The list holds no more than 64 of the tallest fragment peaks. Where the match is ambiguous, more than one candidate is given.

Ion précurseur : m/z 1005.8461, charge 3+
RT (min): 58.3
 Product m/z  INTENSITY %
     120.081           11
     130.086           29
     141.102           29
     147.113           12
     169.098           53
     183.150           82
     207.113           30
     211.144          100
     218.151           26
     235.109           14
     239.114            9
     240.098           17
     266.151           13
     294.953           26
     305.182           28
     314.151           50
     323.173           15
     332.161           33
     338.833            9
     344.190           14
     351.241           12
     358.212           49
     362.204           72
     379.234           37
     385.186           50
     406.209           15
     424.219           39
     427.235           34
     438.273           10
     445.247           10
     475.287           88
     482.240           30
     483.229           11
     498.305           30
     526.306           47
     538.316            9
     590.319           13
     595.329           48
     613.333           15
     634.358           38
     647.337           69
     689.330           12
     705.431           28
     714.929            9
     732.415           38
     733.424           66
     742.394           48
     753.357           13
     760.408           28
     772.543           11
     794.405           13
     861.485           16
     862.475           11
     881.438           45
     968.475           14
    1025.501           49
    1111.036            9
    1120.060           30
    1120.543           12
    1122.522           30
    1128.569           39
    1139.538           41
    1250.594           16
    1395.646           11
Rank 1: SFPAPLFPPQTPLVQQQNGSSFGDLGSAK
Reliability: 99%
Other possibilities: none found
Modifications: none
Monoisotopic mass: 3014.5138 Da
Precursor error: +0.9 ppm
Share of listed intensity explained: 79%
Cleavages seen: 17 of 28
Protein match: Arf-GAP domain and FG repeat-containing protein 2 (AGFG2, O95081)
Protein positions: 416-444
Taxon: Homo sapiens
Measured neutral mass: 3014.516 Da
Residues the ladder does not order: S1-F2, A4-L6, P8-Q15
Fragment ions: imm F = 120.08; y1-NH3 = 130.09; int(PA-CO) = 141.10; y1 = 147.11; int(PA) = 169.10; int(PL-CO) = 183.15; a2 = 207.11; int(PL) = 211.14; y2 = 218.15; b2 = 235.11; int(PAP) = 266.15; y3 = 305.18; b3-H2O = 314.15; int(PPQ) = 323.17; b3 = 332.16; y4-H2O = 344.19; int(PLF) = 358.21; y4 = 362.20; int(PAPL) = 379.23; b4-H2O = 385.19; int(PPQT) = 424.22; int(PLVQ) = 438.27; y5 = 475.29; b5-H2O = 482.24; int(PAPLF) = 526.31; y6 = 590.32; b6-H2O = 595.33; b6 = 613.33; int(PPQTPL) = 634.36; y7 = 647.34; y14-H2O^2 = 689.33; b7-H2O = 742.39; y15-H2O^2 = 753.36; b7 = 760.41; y8 = 794.41; y9 = 881.44; y10 = 968.48; y11 = 1025.50; y22-NH3^2 = 1120.06; y12-NH3 = 1122.52; y22^2 = 1128.57; y12 = 1139.54; y14 = 1395.65

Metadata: Material from Homo sapiens was analysed. The experiment used HCD for fragmentation.